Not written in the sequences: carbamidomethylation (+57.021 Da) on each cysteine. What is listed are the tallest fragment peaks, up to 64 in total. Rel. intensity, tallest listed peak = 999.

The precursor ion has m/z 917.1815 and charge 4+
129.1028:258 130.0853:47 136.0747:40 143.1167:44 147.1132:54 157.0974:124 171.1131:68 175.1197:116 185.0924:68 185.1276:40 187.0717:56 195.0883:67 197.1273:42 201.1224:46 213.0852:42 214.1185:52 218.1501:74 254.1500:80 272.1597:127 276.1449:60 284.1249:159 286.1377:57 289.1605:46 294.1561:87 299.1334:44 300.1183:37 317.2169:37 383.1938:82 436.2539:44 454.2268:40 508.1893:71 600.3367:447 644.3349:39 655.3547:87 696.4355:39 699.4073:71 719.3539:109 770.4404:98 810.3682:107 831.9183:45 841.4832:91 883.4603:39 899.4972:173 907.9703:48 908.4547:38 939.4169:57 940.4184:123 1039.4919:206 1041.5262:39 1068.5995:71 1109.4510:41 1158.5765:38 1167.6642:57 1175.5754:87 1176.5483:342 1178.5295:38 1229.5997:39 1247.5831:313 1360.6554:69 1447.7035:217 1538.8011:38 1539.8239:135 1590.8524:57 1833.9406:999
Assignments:
147.1132	y1+
218.1501	y2+
317.2169	y3+
600.3367	y6+
699.4073	y7+
770.4404	y8+
841.4832	y9+
1068.5995	y11+
1167.6642	y12+
1041.5262	y21++
185.0924	b2+
300.1183	b3+
129.1028	y1-H2O+
130.0853	y1-NH3+
201.1224	y2-NH3+
157.0974	a2+
284.1249	internal PAD
286.1377	internal ADV
383.1938	internal VPAD
454.2268	internal PADVA
What it could be: {"SPDGSVEHTGDNTTGEGEGDDEAIKVNLAAVPADVAK": "very likely"}
Modifications: none | Elemental formula: C151H241N43O63 | Calculated mass: 3664.6976 Da | Intensity explained: 30% | Backbone bonds with an ion: 12 of 36 | From protein: General stress protein 16U (yceD8, A0ABY3Z8F8) | Location: 68-104 | Order taken from the database: S1-P2, G4-E16, G17-K25, N27-L28, P32-D34

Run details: The origin of the sample is Streptomyces rimosus subsp. rimosus. Protease used: trypsin. Spectra from Q Exactive HF. The software merged each recognised isotope cluster into one peak at charge 1.